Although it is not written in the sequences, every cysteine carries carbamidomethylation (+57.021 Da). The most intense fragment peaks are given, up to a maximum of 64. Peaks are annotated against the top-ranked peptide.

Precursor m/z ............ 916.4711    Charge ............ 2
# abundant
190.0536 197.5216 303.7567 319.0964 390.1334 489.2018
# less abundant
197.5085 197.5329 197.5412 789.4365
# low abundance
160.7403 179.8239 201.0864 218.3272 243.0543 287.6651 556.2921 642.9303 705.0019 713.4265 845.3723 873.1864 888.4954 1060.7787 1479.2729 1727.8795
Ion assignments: 789.44 = y(7)+, 190.05 = b(1)+ +[+42.0106]-M[+15.9949], 319.10 = b(2)+ +E, 390.13 = b(3)+ +A, 489.20 = b(4)+ +V, 845.37 = b(7)+ +LNE, 201.09 = internal EA
Best match: [+42.0106]-M[+15.9949]EAVLNEVVSVDDLLK
Assignment confidence: 90%
PTMs: acetylation on the N-terminus and oxidation on M1
Formula: C79H134N18O29S
Precursor error: -0.5 ppm
Backbone bonds with an ion: 6 of 15
From protein: Mitochondrial fission 1 protein (FIS1, A0A3Q2H7N6)
Observed mass: 1830.928 Da

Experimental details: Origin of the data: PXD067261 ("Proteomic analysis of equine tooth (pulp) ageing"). Sample species: Equus caballus. Conditions of this sample: material: dental pulp of cheek tooth; extract: guanidine hydrochloride extract. Protein digestion was performed with trypsin. Mass spectrometer used: Q Exactive HF.